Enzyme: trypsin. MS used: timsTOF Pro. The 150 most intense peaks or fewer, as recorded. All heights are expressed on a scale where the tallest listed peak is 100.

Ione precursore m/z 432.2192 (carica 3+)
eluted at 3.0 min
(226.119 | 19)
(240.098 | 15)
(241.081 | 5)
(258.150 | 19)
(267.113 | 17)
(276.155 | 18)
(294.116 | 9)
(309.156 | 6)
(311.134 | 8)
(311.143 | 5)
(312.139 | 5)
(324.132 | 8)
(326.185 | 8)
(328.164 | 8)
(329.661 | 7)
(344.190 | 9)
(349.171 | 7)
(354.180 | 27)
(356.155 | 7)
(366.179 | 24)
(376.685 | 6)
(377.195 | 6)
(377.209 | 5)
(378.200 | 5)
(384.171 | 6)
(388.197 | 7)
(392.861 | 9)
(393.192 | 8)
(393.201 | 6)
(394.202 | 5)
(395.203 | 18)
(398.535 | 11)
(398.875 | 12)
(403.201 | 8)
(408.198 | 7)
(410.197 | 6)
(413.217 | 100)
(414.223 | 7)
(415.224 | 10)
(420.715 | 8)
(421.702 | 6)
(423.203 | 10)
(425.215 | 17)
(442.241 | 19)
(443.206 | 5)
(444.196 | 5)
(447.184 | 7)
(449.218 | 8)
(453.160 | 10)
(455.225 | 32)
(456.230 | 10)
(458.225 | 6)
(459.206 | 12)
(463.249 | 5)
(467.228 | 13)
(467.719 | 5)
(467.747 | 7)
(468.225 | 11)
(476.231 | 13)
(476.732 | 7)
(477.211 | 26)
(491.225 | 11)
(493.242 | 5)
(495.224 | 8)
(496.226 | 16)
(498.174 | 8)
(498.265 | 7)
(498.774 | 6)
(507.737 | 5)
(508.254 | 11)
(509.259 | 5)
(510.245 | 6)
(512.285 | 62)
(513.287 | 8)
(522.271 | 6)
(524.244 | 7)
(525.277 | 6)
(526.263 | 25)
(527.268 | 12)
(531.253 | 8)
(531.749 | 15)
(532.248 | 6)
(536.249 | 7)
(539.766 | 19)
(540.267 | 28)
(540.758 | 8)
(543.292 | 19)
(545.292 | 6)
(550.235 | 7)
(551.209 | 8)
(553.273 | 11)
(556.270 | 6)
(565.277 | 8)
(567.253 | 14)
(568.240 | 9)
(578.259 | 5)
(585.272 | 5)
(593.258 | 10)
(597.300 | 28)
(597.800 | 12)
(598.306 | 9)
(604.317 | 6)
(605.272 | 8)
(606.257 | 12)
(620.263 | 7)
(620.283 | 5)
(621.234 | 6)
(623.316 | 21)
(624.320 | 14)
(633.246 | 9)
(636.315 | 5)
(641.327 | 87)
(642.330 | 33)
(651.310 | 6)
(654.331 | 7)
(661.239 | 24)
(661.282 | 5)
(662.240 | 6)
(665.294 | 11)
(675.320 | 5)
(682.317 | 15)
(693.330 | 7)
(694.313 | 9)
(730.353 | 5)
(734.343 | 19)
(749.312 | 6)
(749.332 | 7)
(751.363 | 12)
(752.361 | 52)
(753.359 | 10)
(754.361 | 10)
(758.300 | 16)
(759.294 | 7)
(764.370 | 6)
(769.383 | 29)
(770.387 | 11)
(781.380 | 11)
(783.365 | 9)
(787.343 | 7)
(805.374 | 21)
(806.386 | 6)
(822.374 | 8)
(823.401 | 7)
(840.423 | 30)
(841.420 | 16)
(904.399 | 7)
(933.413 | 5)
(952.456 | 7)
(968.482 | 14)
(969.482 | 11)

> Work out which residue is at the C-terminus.
Lysine (K).

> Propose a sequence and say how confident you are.
TPQQAQEVHEK
How sure: firm

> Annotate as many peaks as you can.
226.119 -> PQ internal, 276.155 -> y2, 309.156 -> b3-H2O, 328.164 -> QQA internal, 354.180 -> PQQ internal, 366.179 -> EVH internal, 376.685 -> y6-NH3^2, 395.203 -> y3-H2O, 398.535 -> y10^3, 413.217 -> y3, 414.223 -> y3 M+1, 420.715 -> y7^2, 425.215 -> PQQA internal, 455.225 -> b4, 456.230 -> b4 M+1, 476.231 -> y8-NH3^2, 476.732 -> y8-NH3^2 M+1, 495.224 -> EVHE internal, 498.265 -> a5, 508.254 -> b5-H2O, 509.259 -> b5-H2O M+1, 510.245 -> b9^2, 512.285 -> y4, 513.287 -> y4 M+1, 526.263 -> b5, 527.268 -> b5 M+1, 539.766 -> y9-H2O^2, 553.273 -> PQQAQ internal, 597.300 -> y10^2, 597.800 -> y10^2 M+1, 598.306 -> y10^2 M+2, 623.316 -> y5-H2O, 624.320 -> y5-H2O M+1, 636.315 -> b6-H2O, 641.327 -> y5, 642.330 -> y5 M+1, 682.317 -> PQQAQE internal, 752.361 -> y6-NH3, 753.359 -> y6-NH3 M+1, 754.361 -> y6-NH3 M+2, 769.383 -> y6, 770.387 -> y6 M+1, 783.365 -> b7, 823.401 -> y7-NH3, 840.423 -> y7, 841.420 -> y7 M+1, 968.482 -> y8, 969.482 -> y8 M+1